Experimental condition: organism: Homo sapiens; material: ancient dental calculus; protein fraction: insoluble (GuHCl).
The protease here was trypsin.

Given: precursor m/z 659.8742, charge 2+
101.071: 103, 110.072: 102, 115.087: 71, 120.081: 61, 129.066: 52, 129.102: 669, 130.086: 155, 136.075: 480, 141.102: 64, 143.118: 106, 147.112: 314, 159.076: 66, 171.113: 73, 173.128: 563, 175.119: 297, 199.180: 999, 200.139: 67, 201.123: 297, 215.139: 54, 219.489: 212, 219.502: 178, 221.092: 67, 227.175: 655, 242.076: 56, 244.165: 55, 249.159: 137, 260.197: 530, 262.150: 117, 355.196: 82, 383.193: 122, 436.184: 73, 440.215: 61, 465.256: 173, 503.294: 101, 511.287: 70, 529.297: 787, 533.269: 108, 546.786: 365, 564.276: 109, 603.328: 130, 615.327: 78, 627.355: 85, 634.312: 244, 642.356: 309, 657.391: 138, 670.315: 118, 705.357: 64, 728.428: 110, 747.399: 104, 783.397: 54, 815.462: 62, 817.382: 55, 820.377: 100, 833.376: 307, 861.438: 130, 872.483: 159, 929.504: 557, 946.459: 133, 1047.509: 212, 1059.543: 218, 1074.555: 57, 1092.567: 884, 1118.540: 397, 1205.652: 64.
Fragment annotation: y1-H2O 129.102, y1-NH3 130.086, imm(Y) 136.075, y1 147.112, int(SA) 159.076, a2 199.180, int(AK) 200.139, int(YG) 221.092, b2 227.175, y2 260.197, int(PGN[Deamidated]I) 383.193, y10^2 465.256, y5 529.297, y11^2 546.786, y12^2 603.328, y6 657.391, y7 728.428, y8 815.462, y9 872.483, y10 929.504, b11 1059.543, y11-H2O 1074.555, y11 1092.567, y12 1205.652
Ranked matches:
  ILYGGSAKPGN[Deamidated]IK - secure
Mods: deamidation on N11; Formula: C60H99N15O18; Theoretical neutral mass: 1317.7293 Da; Precursor mass error: +3.5 ppm; Matched intensity: 58%; Cleavages seen: 10 of 12; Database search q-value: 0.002; Order taken from the database: P9-N11